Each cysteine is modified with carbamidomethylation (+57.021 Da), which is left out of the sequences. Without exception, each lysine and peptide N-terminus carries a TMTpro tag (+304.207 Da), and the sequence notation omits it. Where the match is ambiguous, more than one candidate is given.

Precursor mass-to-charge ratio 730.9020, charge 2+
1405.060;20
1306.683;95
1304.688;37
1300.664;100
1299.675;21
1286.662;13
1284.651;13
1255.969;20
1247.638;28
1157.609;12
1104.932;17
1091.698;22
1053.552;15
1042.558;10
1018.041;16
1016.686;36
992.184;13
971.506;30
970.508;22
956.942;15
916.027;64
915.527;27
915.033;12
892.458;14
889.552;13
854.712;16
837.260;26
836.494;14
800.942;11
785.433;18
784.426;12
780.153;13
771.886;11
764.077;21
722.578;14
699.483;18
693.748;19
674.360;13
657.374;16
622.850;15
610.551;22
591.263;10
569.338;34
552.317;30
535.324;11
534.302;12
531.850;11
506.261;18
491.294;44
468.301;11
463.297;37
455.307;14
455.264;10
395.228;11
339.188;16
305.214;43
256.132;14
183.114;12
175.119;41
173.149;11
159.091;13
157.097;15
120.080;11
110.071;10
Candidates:
  WWQSPPLSR [98%]
Formula: C63[13C]7H102N16[15N]2O16
Calculated monoisotopic mass: 1459.7897 Da
Precursor error: -0.2 ppm
Neutral mass: 1459.789 Da
Order not shown by the fragments: Q3-S4, P5-S8
Annotated peaks: 491.294 = b1 | 305.214 = tag ion | 175.119 = y1 | 463.297 = a1 | 569.338 = y5 | 552.317 = y5-NH3 | 971.506 = b5-H2O | 970.508 = y8 | 892.458 = b4 | 159.091 = imm W | 1286.662 = b8 | 784.426 = y7 | 395.228 = int. SPPL | 455.264 = y4-NH3

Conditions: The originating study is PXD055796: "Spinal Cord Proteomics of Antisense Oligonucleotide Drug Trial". organism=Homo sapiens. The proteins had been digested by trypsin. Data were collected with HCD fragmentation on Orbitrap Astral.